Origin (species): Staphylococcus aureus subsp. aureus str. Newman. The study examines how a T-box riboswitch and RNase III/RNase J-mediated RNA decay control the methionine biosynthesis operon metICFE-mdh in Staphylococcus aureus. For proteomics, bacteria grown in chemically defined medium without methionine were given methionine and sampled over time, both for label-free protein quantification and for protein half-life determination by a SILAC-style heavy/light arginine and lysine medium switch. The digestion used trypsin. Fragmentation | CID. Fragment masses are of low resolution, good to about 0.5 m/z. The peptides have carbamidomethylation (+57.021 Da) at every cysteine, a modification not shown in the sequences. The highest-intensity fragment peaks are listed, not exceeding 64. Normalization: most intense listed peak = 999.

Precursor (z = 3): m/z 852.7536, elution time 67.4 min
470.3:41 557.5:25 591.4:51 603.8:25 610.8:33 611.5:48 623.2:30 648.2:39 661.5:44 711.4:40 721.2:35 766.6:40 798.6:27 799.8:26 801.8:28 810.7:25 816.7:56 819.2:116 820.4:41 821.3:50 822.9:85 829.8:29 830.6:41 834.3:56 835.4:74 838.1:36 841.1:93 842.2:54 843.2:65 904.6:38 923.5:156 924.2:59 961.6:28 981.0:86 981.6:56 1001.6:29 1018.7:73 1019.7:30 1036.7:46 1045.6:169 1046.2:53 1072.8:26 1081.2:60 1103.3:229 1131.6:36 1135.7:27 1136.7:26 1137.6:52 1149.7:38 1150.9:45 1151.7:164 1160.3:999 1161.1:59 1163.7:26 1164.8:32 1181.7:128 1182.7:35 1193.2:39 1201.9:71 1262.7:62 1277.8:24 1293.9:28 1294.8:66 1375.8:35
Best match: TK[Label:13C(6)15N(2)]NDEDYSSTILYNNEK[Label:13C(6)15N(2)]ELQK[Label:13C(6)15N(2)] (secure, 99%)
Modified residues: a heavy SILAC label on K2, a heavy SILAC label on K17 and a heavy SILAC label on K21 | Formula: C90[13C]18H170N22[15N]6O42 | Monoisotopic mass: 2555.2453 Da | Backbone bonds with an ion: 16 of 20 | Protein: ATP-dependent zinc metalloprotease FtsH (ftsH, A0A0H3KEJ6) | Protein's organism: Staphylococcus aureus | Precursor neutral mass: 2555.239 Da | Residues the ladder does not order: Y7-S8, S9-T10, N15-E16, K17-E18
Labelled peaks: 1160.3: y19++, 1103.3: y18++, 1045.6: y17++, 923.5: y15++, 1181.7: y9+, 819.2: y20+++, 981.0: y16++, 1018.7: y8+, 1201.9: b20++, 1294.8: y10+, 1262.7: b11+, 1081.2: b18++, 1137.6: b19++, 661.5: y5+, 711.4: b6+, 648.2: y10++, 904.6: y7+, 1149.7: b10+, 1375.8: b12+, 1182.7: y9+ iso1, 1019.7: y8+ iso1, 798.6: y13++